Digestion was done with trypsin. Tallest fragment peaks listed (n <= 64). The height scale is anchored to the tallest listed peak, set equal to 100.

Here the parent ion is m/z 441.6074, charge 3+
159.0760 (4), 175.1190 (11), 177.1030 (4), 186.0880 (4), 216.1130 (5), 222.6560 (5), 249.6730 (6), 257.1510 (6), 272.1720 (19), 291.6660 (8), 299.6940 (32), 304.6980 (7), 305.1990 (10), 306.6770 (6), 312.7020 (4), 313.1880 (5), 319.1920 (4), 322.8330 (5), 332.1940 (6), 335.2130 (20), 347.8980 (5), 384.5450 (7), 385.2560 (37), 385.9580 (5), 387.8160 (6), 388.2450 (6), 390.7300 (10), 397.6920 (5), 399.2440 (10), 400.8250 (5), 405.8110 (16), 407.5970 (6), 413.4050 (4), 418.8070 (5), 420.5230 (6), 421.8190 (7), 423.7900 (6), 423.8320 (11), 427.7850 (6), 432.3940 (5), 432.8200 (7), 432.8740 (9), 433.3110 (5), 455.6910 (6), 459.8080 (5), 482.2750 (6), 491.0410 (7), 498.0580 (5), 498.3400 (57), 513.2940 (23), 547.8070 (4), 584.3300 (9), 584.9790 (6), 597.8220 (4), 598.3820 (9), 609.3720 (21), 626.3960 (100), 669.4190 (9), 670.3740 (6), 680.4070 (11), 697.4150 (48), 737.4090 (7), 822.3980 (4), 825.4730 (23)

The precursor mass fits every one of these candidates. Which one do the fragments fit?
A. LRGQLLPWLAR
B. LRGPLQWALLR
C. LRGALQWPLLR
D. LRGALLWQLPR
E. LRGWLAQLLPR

LRGWLAQLLPR, choice E. Matched b and y ions per candidate: 1 for A, 1 for B, 4 for C, 3 for D and 10 for E.

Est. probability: 99%
Ion assignments:
m/z 175.1190: y(1)
m/z 249.6730: y(4)++
m/z 257.1510: b(4)++
m/z 272.1720: y(2)
m/z 313.1880: internal-LAQ
m/z 385.2560: y(3)
m/z 498.3400: y(4)
m/z 513.2940: b(4)
m/z 609.3720: y(5)-NH3
m/z 626.3960: y(5)
m/z 669.4190: a(6)
m/z 680.4070: y(6)-NH3
m/z 697.4150: b(6)
m/z 825.4730: b(7)